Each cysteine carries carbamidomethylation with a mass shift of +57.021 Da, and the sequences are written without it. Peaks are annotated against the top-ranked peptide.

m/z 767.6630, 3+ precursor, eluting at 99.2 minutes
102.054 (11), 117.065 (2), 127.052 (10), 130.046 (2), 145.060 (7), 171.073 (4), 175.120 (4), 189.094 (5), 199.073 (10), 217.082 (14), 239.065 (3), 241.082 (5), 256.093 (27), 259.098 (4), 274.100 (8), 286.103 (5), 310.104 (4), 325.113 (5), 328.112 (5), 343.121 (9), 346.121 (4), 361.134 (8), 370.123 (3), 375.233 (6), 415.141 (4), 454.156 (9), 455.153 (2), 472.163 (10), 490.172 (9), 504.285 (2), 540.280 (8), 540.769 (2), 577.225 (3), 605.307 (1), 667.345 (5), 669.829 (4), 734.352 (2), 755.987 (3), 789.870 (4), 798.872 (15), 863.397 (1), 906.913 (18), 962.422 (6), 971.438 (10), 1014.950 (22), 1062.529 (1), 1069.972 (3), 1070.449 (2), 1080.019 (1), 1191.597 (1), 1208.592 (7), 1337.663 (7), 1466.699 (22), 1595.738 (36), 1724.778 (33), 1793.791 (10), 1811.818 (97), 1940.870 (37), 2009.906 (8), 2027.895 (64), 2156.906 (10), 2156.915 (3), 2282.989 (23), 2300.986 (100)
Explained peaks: 175.120 -> y1 +R | 375.233 -> y3 +TV | 504.285 -> y4 +E | 667.345 -> y5 +Y | 540.280 -> y8^2+ +QQR | 1208.592 -> y9 +E | 1337.663 -> y10 +E | 1466.699 -> y11 +E | 1595.738 -> y12 +E | 1724.778 -> y13 +E | 1811.818 -> y14 +S | 1940.870 -> y15 +E | 2027.895 -> y16 +S | 2156.915 -> y17 +E | 145.060 -> b2 +GS | 274.100 -> b3 +E | 361.134 -> b4 +S | 490.172 -> b5 +E | 1062.529 -> y8-NH3 | 1191.597 -> y9-NH3 | 789.870 -> y12-NH3^2+ | 1793.791 -> y14-H2O | 962.422 -> y15-NH3^2+ | 2009.906 -> y16-H2O | 1069.972 -> y17-H2O^2+ | 1070.449 -> y17-NH3^2+ | 127.052 -> b2-H2O | 256.093 -> b3-H2O | 343.121 -> b4-H2O | 472.163 -> b5-H2O | 117.065 -> a2 | 2300.986 -> prec | 199.073 -> int(SE-H2O) | 217.082 -> int(SE) | 102.054 -> immonium E
Leading candidate: GSESESEEEEEQQRYETVR - 99%
Modifications: none; Mass error: -0.2 ppm; Share of listed intensity explained: 77%; Cleavages seen: 14 of 18; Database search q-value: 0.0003; Measured neutral mass: 2299.967 Da; Order not fixed by the main ion series: G1-S2, Q12-R14, T17-V18

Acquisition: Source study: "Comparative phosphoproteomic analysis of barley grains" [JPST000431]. Experimental condition: organism: Hordeum vulgare; material: seed embryo; extract: phosphopeptide enrichment (HAMMOC). Protease: trypsin. MS used: TripleTOF 5600.